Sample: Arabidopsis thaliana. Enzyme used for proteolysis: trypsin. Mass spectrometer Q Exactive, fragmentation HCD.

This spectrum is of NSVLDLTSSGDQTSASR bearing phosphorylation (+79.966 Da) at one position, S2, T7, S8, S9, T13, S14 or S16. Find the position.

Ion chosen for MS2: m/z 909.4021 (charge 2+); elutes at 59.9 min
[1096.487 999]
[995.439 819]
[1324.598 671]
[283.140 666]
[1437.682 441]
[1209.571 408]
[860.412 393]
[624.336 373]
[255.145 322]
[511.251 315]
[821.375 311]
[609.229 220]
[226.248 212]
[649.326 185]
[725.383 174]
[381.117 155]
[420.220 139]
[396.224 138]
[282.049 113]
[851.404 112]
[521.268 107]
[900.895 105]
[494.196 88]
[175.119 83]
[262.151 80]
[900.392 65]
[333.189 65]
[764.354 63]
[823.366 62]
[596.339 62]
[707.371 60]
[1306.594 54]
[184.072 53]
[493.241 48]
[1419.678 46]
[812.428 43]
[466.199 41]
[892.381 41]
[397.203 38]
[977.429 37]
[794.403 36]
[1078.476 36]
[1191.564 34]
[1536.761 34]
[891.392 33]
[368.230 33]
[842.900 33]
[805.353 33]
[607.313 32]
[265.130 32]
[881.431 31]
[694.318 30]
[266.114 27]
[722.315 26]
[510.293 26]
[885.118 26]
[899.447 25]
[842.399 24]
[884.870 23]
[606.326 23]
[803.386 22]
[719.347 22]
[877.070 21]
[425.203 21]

The modification is on S2: NS[Phospho]VLDLTSSGDQTSASR. Take y11 at 1096.487, y13 at 1324.598 and y14 at 1437.682: this evidence fits S2 and not T7. S2 accounts for y10 at 995.439, y11 at 1096.487 and y13 at 1324.598, which S8 cannot do. Putting the modification on S2 matches y10 at 995.439, y11 at 1096.487 and y13 at 1324.598; putting it on S9 does not.

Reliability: almost certain, 99%
Explained peaks:
- 175.119: y1
- 184.072: b2-H3PO4
- 262.151: y2
- 282.049: b2
- 283.140: b3-H3PO4
- 333.189: y3
- 381.117: b3
- 396.224: b4-H3PO4
- 420.220: y4
- 494.196: b4
- 511.251: b5-H3PO4
- 521.268: y5
- 609.229: b5
- 624.336: b6-H3PO4
- 649.326: y6
- 694.318: a6
- 719.347: y14++
- 722.315: b6
- 725.383: b7-H3PO4
- 764.354: y7
- 803.386: y16-H3PO4++
- 805.353: b7-H2O
- 821.375: y8
- 823.366: b7
- 860.412: prec-H3PO4++
- 892.381: b8-H2O
- 899.447: b9-H3PO4
- 900.392: prec-H2O++
- 900.895: prec-H2O++ 13C
- 977.429: y10-H2O
- 995.439: y10
- 1078.476: y11-H2O
- 1096.487: y11
- 1191.564: y12-H2O
- 1209.571: y12
- 1306.594: y13-H2O
- 1324.598: y13
- 1419.678: y14-H2O
- 1437.682: y14
- 1536.761: y15